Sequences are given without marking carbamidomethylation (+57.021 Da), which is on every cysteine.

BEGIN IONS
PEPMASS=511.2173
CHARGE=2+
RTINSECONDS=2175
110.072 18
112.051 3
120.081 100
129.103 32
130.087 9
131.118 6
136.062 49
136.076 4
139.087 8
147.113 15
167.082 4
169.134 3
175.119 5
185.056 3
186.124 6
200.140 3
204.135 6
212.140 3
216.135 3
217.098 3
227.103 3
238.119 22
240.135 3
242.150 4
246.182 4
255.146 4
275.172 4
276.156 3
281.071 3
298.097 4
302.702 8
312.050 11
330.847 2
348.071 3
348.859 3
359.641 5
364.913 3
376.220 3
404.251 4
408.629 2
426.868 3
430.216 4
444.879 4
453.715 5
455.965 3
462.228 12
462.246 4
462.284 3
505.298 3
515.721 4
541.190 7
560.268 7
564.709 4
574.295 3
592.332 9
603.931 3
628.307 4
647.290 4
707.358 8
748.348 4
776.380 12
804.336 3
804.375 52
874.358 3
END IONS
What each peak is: Imm-F = 120.081 | y1-H2O = 129.103 | y1-NH3 = 130.087 | y1 = 147.113 | b2-H3PO4 = 217.098 | y2 = 246.182 | y4 = 404.251 | precursor-H3PO4²⁺ = 462.228 | y5 = 505.298 | y6 = 592.332 | y7 = 707.358 | y8-H3PO4 = 776.380 | y8 = 874.358
Interpretation: FS(+79.97)DSTSAVK
Conf.: firm, 99%
Molecular formula: C40H65N10O19P | Calculated monoisotopic mass: 1020.4165 Da | Precursor error: +3.5 ppm | Bond coverage: 7 of 8 | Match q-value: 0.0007 | Organism: Homo sapiens | Measured neutral mass: 1020.420 Da | Peptide ends: one end was not made by the enzyme

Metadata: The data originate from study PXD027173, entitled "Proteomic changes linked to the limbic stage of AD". The sample under study is from Homo sapiens. Recorded for this sample: material: brain tissue, hippocampal formation; clinical group: Alzheimer's disease (Braak stage III-IV); extract: Fe(III)-IMAC phosphopeptide enrichment. Enzyme: trypsin. Precursors were fragmented using HCD; instrument: Q Exactive HF.